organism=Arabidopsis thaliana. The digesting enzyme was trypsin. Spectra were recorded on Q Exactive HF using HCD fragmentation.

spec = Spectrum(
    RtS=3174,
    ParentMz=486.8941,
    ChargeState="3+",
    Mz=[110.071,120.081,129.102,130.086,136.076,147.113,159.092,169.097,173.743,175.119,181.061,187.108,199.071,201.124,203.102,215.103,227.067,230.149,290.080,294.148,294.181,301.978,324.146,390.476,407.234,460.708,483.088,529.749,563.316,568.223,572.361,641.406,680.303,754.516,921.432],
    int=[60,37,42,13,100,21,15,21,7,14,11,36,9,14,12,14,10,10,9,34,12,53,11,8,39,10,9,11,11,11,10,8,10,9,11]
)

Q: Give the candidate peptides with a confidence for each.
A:
1) VDWHENDGVLM[Oxidation]K (99%)

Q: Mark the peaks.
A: 147.113 [y_1]; 294.148 [y_2]; 407.234 [y_3]; 563.316 [y_5]; 921.432 [y_8]; 529.749 [y_9^2]; 680.303 [y_11^2]; 215.103 [b_2]; 129.102 [y_1-H2O]; 130.086 [y_1-NH3]; 230.149 [y_2-CH4SO]; 187.108 [a_2]; 110.071 [H immonium]; 159.092 [W immonium]

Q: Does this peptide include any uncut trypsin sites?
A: No, none.

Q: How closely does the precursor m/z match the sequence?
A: A theoretical m/z of 486.8942 puts the error at -0.3 ppm.

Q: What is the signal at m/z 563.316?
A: m/z 563.316 is identified as y_5, representing the last 5 residues (GVLMK), charge 1+.